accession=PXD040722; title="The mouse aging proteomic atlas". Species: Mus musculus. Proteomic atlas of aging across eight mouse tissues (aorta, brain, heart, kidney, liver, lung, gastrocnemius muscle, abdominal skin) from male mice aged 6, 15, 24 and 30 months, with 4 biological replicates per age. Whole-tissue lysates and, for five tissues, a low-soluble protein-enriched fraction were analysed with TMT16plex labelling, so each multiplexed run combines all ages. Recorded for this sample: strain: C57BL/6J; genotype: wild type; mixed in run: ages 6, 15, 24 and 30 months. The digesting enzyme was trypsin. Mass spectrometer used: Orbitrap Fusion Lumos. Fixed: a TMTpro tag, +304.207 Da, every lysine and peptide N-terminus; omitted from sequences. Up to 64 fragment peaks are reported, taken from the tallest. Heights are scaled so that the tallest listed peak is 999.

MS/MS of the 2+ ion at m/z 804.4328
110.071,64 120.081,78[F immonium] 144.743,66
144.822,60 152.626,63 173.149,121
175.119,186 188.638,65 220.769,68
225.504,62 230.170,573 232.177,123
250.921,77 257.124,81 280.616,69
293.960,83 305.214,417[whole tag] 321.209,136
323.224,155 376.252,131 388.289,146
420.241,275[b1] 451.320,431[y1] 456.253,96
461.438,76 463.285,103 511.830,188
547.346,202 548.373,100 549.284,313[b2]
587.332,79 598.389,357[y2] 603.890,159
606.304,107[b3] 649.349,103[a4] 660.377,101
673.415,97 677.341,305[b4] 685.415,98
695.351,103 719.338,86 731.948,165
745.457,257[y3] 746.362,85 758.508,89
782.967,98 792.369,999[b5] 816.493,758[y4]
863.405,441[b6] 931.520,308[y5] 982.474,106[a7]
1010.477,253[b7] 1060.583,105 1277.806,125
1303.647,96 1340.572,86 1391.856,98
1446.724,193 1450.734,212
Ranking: {"DEGAN(deam)AFFK": "99%"}
Modified residues: deamidation on N5 | Theoretical neutral mass: 1606.8488 Da | Intensity explained: 52% | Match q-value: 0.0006 | From protein: ADP/ATP translocase 1 (Slc25a4, P48962)